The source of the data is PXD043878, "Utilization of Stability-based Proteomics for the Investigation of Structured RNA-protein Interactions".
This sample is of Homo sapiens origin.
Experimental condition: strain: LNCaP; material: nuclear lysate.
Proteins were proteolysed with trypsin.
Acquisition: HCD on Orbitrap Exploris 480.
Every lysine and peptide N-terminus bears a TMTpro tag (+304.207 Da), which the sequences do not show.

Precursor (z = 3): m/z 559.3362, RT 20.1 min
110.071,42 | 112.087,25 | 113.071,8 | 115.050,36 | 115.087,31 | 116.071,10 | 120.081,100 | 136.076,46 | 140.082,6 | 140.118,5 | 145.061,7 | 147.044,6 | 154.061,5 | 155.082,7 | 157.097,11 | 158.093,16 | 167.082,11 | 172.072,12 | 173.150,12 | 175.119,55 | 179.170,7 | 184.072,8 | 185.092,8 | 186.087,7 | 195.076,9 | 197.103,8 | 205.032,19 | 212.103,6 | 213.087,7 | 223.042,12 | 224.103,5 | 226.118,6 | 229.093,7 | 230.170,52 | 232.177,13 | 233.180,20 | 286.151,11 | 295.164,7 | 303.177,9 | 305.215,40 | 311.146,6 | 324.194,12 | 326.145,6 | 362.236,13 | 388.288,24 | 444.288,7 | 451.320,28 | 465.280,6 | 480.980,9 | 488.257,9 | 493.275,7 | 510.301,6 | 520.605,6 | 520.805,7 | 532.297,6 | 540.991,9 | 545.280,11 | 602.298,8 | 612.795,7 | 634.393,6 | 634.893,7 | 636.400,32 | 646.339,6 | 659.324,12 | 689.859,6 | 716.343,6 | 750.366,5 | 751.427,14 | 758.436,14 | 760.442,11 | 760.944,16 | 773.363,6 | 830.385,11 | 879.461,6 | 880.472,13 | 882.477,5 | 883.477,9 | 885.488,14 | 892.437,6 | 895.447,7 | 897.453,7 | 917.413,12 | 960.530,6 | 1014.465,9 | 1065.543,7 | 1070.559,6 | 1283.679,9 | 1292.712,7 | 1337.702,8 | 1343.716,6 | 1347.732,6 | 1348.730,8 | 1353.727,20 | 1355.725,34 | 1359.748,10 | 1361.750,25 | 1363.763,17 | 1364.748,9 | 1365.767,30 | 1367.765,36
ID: GMKDGQK
Chance of being right: 90%
Mods: only the fixed ones | Bonds covered: 5 of 6 | Order not shown by the fragments: G5-Q6
Assigned peaks: 451.320 (y1+), 636.400 (y3+), 751.427 (y4+), 362.236 (b1+), 493.275 (b2+), 520.805 (b4++), 465.280 (a2+), 305.215 (cleaved tag)